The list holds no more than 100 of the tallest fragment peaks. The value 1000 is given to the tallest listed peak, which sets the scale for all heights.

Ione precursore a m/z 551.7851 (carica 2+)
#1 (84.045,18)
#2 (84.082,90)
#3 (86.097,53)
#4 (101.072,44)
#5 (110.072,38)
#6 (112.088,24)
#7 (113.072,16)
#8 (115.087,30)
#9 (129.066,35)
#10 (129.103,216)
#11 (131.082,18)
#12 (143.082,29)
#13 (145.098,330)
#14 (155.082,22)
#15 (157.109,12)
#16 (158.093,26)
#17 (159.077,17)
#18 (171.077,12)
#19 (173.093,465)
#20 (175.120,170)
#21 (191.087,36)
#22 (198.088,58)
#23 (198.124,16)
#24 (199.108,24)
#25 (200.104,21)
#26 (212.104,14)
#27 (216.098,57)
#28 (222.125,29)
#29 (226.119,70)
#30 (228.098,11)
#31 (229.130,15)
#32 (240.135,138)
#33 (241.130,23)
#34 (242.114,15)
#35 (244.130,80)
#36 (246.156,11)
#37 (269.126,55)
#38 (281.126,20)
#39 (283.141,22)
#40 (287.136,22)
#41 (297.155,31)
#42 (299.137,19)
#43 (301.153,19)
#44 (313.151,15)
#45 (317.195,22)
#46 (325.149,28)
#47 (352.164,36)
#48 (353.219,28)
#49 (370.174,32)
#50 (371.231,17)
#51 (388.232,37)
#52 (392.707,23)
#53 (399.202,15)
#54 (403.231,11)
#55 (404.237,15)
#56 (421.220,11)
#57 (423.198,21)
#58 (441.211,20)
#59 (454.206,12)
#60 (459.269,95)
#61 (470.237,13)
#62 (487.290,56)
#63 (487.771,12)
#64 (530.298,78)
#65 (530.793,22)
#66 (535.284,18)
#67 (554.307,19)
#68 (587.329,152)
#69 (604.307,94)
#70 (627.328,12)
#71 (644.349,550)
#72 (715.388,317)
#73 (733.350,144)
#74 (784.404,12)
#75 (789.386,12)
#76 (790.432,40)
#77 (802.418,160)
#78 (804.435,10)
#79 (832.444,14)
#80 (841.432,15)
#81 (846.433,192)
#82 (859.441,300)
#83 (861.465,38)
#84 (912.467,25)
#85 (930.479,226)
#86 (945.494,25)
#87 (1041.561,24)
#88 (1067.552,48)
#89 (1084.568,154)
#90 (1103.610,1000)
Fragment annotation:
175.12	y1
246.16	y2
317.20	y3
388.23	y4
459.27	y5
587.33	y7
644.35	y8
715.39	y9
802.42	y10
859.44	y11
930.48	y12
173.09	b2
244.13	b3
301.15	b4
157.11	y1-H2O
158.09	y1-NH3
229.13	y2-NH3
627.33	y8-NH3
784.40	y10-H2O
392.71	y10-H2O^2+
841.43	y11-H2O
421.22	y11-H2O^2+
912.47	y12-H2O
155.08	b2-H2O
226.12	b3-H2O
283.14	b4-H2O
370.17	b5-H2O
441.21	b6-H2O
145.10	a2
101.07	int AG-CO
115.09	int AA-CO
129.07	int AG
131.08	int SA-CO
143.08	int AA
159.08	int SA
198.09	int AGS-H2O
200.10	int AAG
216.10	int AGS
287.14	int AAGS
112.09	Imm-R-NH3
Match: TAAGSAGGAAAAAR - 0.99
Modified residues: none; Calculated mass: 1101.5527 Da; Mass error: +2.7 ppm; Matched intensity: 54%; Source protein: Phenolphthiocerol synthesis polyketide synthase type I Pks15/1 (SRIMR7_01755, A0ABY3YSW9); Residues: 1957-1970; Residues whose order the peaks leave open: T1-A2, G8-A9

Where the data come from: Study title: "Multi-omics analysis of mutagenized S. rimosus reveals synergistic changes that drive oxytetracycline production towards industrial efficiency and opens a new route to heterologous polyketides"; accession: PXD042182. Species of origin: Streptomyces rimosus subsp. rimosus. Sample conditions: material: cells. The digest was prepared with trypsin. Data acquired on Q Exactive HF. Note that fragments of known charge are reported as if singly charged.